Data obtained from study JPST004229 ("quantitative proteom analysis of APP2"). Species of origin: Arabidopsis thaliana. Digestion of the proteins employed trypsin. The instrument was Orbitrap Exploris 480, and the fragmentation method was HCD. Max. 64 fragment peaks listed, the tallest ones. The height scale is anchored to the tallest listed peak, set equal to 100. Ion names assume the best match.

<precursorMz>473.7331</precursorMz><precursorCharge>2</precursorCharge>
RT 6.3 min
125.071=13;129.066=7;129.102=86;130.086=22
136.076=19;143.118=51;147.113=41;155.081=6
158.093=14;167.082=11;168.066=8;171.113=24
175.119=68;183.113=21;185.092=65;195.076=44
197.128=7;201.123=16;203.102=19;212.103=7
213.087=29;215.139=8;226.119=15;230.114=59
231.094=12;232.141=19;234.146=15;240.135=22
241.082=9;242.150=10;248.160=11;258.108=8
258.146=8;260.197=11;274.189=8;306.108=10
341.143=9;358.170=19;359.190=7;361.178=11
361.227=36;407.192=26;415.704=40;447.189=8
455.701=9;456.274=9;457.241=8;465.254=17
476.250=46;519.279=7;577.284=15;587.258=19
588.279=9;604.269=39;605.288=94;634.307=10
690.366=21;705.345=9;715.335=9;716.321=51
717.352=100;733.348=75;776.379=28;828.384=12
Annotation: 717.352 y6; 175.119 y1; 230.114 b2; 604.269 y5; 213.087 b2-NH3; 232.141 y2; 158.093 y1-NH3; 828.384 y7-NH3; 212.103 b2-H2O
Proposed peptide: TQIQDEGR
Confidence in the match: near certain, 99%
Not ruled out: none
Modified residues: none | Monoisotopic mass: 945.4516 Da | Error: +0.1 ppm | Bond coverage: 4 of 7 | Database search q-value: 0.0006 | Measured neutral mass: 945.452 Da | Order taken from the database: T1-Q2, Q4-E6